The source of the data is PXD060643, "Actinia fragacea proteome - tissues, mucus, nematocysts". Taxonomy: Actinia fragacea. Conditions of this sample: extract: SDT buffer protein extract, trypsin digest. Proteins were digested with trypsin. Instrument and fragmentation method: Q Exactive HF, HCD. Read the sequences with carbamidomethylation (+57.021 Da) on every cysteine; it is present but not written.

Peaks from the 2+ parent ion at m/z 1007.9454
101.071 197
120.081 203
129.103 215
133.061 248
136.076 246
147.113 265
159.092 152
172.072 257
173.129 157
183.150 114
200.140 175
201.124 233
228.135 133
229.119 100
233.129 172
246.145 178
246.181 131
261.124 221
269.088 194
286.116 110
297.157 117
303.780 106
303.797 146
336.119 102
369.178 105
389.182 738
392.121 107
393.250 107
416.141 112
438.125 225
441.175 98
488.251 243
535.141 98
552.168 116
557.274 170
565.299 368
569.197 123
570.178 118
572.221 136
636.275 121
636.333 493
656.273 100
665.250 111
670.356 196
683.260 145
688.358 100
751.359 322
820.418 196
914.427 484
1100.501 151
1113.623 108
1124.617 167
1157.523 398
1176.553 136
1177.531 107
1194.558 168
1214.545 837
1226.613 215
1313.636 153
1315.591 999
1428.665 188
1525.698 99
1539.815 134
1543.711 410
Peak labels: 147.113 y1; 246.181 y2; 393.250 y3; 565.299 y5; 636.333 y6; 751.359 y7; 914.427 y8; 1100.501 y9; 1157.523 y10; 1214.545 y11; 1315.591 y12; 1428.665 y13; 1543.711 y14; 172.072 b2; 286.116 b3; 129.103 y1-18; 1525.698 y14-18; 269.088 b3-17; 569.197 b6-18; 570.178 b6-17; 683.260 b7-17; 201.124 int(DL-28); 229.119 int(DL); 416.141 int(NGED); 120.081 Imm-F; 136.076 Imm-Y; 159.092 Imm-W
Sequence: GNNGEDLTGGWYDAGDFVK
P(correct): 0.99
Formula: C88H123N23O32 | Share of listed intensity explained: 55% | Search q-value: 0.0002 | Order taken from the database: G1-N2, G4-E5, G15-D16